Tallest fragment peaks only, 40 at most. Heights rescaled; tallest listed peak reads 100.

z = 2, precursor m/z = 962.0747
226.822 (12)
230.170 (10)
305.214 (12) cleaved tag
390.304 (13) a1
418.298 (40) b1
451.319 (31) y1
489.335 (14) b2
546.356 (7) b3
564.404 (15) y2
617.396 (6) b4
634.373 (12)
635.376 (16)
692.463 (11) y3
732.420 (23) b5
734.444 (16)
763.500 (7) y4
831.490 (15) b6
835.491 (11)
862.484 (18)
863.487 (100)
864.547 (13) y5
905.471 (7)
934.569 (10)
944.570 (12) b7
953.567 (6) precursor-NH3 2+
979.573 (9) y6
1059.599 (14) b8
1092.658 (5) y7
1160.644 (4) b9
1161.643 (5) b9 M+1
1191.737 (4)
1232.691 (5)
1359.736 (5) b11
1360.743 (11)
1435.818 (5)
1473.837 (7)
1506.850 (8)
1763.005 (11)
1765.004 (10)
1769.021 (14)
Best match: [TMTpro]-LAGADVIDTAQIK[TMTpro] [0.99]
Chemical formula: C73[13C]14H149N17[15N]4O26; Calculated monoisotopic mass: 1922.1334 Da; Explained intensity: 48%; Species: Bdellovibrio bacteriovorus

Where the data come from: The sample material stems from Bdellovibrio bacteriovorus HD100. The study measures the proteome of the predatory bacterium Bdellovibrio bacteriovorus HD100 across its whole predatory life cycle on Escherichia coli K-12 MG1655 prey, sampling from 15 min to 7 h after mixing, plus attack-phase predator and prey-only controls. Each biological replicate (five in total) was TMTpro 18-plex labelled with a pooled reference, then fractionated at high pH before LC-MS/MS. Protein digestion was performed with trypsin. Spectra were acquired on Orbitrap Fusion Lumos.